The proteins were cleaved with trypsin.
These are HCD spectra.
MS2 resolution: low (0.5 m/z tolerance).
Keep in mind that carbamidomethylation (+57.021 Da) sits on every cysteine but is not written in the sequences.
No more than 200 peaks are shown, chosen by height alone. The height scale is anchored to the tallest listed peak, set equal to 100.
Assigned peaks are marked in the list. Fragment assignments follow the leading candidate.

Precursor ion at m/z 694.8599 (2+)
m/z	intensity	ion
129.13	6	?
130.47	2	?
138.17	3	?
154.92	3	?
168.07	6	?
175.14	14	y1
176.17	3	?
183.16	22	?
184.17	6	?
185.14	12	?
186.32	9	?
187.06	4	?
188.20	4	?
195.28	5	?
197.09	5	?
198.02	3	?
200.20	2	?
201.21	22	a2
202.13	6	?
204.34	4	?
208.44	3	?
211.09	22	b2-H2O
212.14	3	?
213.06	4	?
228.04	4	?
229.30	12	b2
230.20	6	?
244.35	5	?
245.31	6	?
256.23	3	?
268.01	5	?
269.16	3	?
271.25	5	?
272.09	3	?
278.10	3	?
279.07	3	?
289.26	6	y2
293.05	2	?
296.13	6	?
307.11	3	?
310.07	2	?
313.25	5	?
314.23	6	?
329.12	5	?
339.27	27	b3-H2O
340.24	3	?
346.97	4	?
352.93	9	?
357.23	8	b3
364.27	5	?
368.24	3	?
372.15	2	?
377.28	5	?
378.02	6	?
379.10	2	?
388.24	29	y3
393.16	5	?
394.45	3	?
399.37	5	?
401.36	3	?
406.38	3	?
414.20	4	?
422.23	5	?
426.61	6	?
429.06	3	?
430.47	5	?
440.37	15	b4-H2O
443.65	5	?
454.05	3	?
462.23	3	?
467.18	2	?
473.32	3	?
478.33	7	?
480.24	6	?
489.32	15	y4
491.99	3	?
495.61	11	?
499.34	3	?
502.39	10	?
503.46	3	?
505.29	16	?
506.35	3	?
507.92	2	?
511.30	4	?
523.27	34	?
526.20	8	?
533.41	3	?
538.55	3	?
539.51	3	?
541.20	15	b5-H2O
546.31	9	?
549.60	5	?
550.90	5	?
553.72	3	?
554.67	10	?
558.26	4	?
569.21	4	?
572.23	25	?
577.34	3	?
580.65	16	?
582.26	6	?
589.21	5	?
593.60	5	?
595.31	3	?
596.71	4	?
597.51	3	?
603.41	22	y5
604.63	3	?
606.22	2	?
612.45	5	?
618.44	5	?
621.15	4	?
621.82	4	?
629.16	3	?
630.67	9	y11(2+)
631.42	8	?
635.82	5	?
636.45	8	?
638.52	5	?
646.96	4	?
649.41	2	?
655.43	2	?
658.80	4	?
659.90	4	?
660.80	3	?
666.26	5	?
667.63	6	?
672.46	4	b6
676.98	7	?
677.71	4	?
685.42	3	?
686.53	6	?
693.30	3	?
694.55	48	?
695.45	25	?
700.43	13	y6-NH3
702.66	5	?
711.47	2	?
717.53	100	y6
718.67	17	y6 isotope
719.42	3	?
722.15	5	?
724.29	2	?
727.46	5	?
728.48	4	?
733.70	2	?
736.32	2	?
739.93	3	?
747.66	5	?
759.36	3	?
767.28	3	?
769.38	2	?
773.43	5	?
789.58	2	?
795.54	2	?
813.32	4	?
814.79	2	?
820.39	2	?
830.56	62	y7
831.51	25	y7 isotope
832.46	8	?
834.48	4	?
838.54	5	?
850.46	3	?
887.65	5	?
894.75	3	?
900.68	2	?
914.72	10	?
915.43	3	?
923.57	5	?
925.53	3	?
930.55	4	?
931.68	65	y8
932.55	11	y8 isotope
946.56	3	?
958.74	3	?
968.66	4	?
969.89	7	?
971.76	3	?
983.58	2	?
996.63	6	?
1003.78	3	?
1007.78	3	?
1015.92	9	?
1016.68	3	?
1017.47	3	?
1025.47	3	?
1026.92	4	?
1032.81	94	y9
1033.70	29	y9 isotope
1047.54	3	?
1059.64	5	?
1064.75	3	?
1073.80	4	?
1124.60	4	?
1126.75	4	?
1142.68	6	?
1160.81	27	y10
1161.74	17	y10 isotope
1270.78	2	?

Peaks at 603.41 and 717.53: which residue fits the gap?
The spacing comes out at 114.12. That corresponds to asparagine (N), residue mass 114.04.

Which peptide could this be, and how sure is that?
EVQTTINNTVNR, very high

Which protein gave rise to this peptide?
Uncharacterized protein (DR_1483, Q9RUA8), residues 242 to 253.

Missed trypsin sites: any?
It has none.

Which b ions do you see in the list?
b2, b3 and b6.